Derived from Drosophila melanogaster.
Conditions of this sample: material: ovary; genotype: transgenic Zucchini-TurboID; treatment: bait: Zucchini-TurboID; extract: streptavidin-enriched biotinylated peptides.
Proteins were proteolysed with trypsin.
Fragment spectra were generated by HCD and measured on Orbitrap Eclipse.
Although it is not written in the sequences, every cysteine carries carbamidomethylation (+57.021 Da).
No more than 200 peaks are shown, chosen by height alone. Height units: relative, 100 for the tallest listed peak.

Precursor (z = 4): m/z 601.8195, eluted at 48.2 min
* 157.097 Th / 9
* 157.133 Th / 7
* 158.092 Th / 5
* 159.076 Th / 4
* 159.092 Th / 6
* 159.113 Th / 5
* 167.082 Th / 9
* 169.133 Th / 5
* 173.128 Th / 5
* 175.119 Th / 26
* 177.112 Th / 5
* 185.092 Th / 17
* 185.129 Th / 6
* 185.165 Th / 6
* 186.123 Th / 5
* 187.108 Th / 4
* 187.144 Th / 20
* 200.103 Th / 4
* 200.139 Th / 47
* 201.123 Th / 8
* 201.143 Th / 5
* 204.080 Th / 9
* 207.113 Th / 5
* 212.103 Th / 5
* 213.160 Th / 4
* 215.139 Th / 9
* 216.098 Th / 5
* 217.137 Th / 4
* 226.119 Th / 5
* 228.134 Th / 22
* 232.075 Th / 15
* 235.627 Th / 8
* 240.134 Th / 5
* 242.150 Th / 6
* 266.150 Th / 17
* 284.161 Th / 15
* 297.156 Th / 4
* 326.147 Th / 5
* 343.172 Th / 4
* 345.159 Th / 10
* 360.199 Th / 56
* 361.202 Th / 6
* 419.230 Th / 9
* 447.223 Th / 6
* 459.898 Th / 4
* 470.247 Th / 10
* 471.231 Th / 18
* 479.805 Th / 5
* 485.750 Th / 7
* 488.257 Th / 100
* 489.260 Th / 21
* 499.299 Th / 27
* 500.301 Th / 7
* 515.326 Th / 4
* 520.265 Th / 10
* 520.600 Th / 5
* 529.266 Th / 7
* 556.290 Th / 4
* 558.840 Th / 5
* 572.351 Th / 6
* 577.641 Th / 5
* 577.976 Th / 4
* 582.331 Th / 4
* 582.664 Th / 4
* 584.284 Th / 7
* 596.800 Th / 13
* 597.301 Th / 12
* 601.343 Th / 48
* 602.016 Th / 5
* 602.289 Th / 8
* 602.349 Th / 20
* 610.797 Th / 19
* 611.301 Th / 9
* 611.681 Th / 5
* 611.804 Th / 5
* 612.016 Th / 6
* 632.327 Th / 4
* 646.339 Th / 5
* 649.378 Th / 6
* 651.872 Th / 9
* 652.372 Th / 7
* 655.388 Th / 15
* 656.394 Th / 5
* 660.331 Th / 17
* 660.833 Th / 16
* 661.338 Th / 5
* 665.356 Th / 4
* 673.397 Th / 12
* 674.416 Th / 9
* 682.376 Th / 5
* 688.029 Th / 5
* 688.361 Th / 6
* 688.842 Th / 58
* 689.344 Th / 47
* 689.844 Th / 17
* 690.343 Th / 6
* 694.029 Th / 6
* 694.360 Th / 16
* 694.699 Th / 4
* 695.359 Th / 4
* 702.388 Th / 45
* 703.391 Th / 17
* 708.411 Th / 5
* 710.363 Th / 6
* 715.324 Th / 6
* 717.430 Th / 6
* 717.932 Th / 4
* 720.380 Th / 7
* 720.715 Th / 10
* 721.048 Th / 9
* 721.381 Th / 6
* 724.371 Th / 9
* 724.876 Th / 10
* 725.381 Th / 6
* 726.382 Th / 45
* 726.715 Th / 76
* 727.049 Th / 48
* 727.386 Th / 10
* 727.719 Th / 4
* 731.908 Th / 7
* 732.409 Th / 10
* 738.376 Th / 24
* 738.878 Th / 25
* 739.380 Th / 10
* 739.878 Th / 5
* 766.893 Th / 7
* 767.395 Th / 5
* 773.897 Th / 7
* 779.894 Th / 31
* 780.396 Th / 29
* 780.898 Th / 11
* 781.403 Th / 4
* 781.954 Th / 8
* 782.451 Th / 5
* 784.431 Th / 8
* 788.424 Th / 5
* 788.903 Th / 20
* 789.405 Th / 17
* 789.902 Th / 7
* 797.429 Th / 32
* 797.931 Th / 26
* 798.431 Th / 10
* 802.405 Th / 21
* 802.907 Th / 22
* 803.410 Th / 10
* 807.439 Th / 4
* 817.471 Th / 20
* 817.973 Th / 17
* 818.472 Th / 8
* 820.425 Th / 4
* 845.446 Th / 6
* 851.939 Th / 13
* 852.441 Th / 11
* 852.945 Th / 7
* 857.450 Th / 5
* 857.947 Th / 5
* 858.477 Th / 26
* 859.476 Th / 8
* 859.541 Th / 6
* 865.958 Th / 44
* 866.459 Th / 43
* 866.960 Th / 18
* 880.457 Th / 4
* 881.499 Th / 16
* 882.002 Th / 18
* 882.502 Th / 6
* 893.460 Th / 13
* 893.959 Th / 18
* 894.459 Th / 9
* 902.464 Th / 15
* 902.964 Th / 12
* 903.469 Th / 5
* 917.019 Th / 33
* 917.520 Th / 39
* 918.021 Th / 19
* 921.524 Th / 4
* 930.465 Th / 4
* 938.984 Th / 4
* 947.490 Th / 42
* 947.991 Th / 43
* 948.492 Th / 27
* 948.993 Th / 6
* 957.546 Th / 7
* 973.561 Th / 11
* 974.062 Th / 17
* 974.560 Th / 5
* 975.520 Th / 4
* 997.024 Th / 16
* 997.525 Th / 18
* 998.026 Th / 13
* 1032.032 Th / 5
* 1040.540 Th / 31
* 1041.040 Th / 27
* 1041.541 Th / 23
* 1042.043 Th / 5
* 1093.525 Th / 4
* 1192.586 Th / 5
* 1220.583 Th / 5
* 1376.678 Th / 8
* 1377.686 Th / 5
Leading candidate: GGIPSVYHMVRSYVGVTLQGQR, high, 99%
Chemical formula: C106H170N32O30S
Calculated monoisotopic mass: 2403.2481 Da
Cleavages seen: 16 of 21
Measured neutral mass: 2403.249 Da
Residues the ladder does not order: G1-I3, R11-Y13, G20-Q21
Assignments: {"488.257": "y4+", "726.715": "y19+++ 13C", "360.199": "y3+", "727.049": "y19+++ 13C2", "200.139": "a3+", "702.388": "y6+", "726.382": "y19+++", "865.958": "y15++", "947.991": "y16++ 13C", "866.459": "y15++ 13C", "947.490": "y16++", "797.429": "y14++", "1040.540": "y18++", "1041.040": "y18++ 13C", "948.492": "y16++ 13C2", "797.931": "y14++ 13C", "858.477": "y8+", "175.119": "y1+", "1041.541": "y18++ 13C2", "802.907": "b15++ 13C", "228.134": "b3+", "489.260": "y4+ 13C", "802.405": "b15++", "187.144": "internal TL-CO", "997.525": "y17++ 13C", "866.960": "y15++ 13C2", "893.959": "b17-H2O++ 13C", "471.231": "y4-NH3+", "266.150": "internal PSV-H2O", "185.092": "internal PS", "703.391": "y6+ 13C", "997.024": "y17++", "902.464": "b17++", "284.161": "internal PSV", "893.460": "b17-H2O++", "998.026": "y17++ 13C2", "851.939": "b16++", "902.964": "b17++ 13C", "852.441": "b16++ 13C", "803.410": "b15++ 13C2", "732.409": "y13++ 13C", "470.247": "y4-H2O+", "727.386": "y19+++ 13C3", "798.431": "y14++ 13C2", "167.082": "internal PS-H2O", "419.230": "internal YVGV", "157.097": "internal VG", "894.459": "b17-H2O++ 13C2", "215.139": "internal TL", "859.476": "y8+ 13C", "784.431": "y7-NH3+", "201.123": "internal VT", "731.908": "y13++", "773.897": "b14++", "584.284": "internal PSVYH", "957.546": "y9+", "852.945": "b16++ 13C2", "948.993": "y16++ 13C3", "361.202": "y3+ 13C", "447.223": "internal PSVY", "694.029": "y18+++", "715.324": "internal PSVYHM", "242.150": "internal LQ", "158.092": "y1-NH3+", "577.641": "y15+++", "682.376": "y12++", "201.143": "a3+ 13C", "857.947": "y15-NH3++ 13C", "1042.043": "y18++ 13C3", "903.469": "b17++ 13C2", "788.424": "y14-H2O++", "173.128": "internal VT-CO", "1032.032": "y18-NH3++", "159.113": "internal SV-CO", "857.450": "y15-NH3++", "577.976": "y15+++ 13C", "187.108": "internal SV", "938.984": "y16-NH3++", "343.172": "y3-NH3+"}